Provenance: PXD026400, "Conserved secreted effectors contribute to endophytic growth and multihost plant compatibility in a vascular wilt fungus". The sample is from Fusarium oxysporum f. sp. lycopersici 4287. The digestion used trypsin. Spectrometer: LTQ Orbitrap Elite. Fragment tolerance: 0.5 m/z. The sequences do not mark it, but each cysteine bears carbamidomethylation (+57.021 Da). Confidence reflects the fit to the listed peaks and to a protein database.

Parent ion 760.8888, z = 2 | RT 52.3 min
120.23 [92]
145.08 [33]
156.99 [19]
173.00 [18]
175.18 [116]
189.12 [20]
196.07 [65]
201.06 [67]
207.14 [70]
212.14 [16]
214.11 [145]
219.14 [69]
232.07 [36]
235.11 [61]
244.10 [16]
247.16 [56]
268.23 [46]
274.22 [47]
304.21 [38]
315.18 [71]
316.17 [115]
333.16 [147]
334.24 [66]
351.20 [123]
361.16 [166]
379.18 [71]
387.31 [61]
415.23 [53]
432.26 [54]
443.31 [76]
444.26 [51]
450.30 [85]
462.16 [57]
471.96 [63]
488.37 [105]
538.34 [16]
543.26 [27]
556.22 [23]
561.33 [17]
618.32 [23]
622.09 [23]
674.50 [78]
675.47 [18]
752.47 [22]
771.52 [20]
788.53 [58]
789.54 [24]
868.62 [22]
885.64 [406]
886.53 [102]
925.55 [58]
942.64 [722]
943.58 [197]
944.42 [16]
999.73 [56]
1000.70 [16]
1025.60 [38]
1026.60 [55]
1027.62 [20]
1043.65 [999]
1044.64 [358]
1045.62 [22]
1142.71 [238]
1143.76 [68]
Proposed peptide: GSSFVTGPNGETIVR (0.99)
Theoretical neutral mass: 1519.7631 Da
Precursor error: -0.0 ppm
Intensity explained: 76%
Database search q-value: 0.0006
Protein match: WSC domain-containing protein (FOXG_04802, A0A0J9UQJ8)
Precursor neutral mass: 1519.763 Da
Residues the ladder does not order: G1-S2, G10-E11
Ion assignments:
F immonium: 120.23
b2: 145.08
y1: 175.18
b3-H2O: 214.11
b3: 232.07
y2: 274.22
a4: 351.20
b4-H2O: 361.16
b4: 379.18
y3: 387.31
y8^2+: 443.31
a5: 450.30
y9^2+: 471.96
y4: 488.37
b6-H2O: 561.33
b7-H2O: 618.32
y6: 674.50
y6 13C: 675.47
y7-NH3: 771.52
y7: 788.53
y7 13C: 789.54
y8-NH3: 868.62
y8: 885.64
y9-NH3: 925.55
y9: 942.64
y9 13C: 943.58
y10-H2O: 1025.60
y10-NH3: 1026.60
y10-NH3 13C: 1027.62
y10: 1043.65
y10 13C: 1044.64
y11: 1142.71
y11 13C: 1143.76